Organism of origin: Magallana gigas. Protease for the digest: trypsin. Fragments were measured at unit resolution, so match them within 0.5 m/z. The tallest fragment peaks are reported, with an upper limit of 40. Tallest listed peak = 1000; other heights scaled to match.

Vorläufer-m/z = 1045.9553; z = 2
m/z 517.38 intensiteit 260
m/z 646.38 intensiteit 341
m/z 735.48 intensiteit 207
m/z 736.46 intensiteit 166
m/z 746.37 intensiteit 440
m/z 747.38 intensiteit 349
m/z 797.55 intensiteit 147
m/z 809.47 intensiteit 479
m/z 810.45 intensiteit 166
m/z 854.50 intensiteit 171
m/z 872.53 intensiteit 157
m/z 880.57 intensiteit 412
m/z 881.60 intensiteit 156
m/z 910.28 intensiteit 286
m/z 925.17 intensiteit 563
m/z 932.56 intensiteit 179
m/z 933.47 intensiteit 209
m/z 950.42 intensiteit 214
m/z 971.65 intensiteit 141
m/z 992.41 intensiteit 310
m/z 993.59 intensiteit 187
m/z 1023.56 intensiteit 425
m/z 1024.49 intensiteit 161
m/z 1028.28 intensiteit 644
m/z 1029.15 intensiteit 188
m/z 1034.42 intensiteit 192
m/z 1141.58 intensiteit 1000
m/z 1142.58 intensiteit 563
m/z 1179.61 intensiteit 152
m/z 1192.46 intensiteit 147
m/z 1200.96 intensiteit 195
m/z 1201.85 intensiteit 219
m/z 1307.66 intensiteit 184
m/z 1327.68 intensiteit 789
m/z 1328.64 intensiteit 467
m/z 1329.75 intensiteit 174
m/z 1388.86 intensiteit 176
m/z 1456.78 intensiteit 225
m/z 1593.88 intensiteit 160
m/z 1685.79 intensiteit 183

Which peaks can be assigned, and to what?
517.38 y_4 | 646.38 y_5 +E | 809.47 y_6 +Y | 880.57 y_7 +A | 1141.58 y_9 +TC(cam) | 1327.68 y_10 +W | 1456.78 y_11 +E | 1685.79 y_13 +DN | 925.17 y_14 2+ +Y | 950.42 b_7 | 746.37 b_6-H2O | 932.56 b_7-H2O | 933.47 b_7-NH3 | 1034.42 b_8-NH3 | 810.45 y_6 isotope | 881.60 y_7 isotope | 1142.58 y_9 isotope | 1328.64 y_10 isotope

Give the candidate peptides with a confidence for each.
ELYDNEWTC(cam)AYEELQK
Confidence in the match: near certain

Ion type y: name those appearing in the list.
y4, y5, y6, y7, y9, y10, y11, y13 and y14.

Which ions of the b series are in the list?
b7.